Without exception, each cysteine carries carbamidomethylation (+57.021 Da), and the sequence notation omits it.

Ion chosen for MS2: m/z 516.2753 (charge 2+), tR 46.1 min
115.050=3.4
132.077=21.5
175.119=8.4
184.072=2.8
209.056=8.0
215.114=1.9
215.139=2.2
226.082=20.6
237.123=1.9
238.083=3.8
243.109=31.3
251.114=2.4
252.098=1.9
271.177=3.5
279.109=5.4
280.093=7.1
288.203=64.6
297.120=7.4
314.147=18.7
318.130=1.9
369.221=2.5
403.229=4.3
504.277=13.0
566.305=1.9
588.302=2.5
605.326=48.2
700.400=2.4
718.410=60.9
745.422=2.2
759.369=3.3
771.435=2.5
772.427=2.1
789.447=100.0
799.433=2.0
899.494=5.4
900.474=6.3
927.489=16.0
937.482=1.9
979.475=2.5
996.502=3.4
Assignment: NQALTTDLR (prob. 0.99)
PTMs: none | Calculated monoisotopic mass: 1030.5407 Da | Share of listed intensity explained: 81% | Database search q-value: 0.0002 | Precursor neutral mass: 1030.536 Da | Order not shown by the fragments: N1-Q2
Peak assignments:
m/z 789.45: y7+
m/z 288.20: y2+
m/z 718.41: y6+
m/z 605.33: y5+
m/z 243.11: b2+
m/z 226.08: b2-NH3+
m/z 314.15: b3+
m/z 504.28: y4+
m/z 175.12: y1+
m/z 297.12: b3-NH3+
m/z 900.47: y8-NH3+
m/z 899.49: y8-H2O+
m/z 403.23: y3+
m/z 271.18: y2-NH3+
m/z 588.30: y5-NH3+
m/z 771.44: y7-H2O+
m/z 700.40: y6-H2O+
m/z 215.14: int LT
m/z 772.43: y7-NH3+
m/z 318.13: int TTD
m/z 215.11: a2+

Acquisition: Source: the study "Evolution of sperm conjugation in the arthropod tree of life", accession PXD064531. Sample details: organism: Cuerna striata; material: spermatostyles (pooled from several males); extract: SDS-PAGE gel slice, in-gel tryptic digest; fraction: gel slice 3. Digest: trypsin. Measured on Orbitrap Fusion Lumos.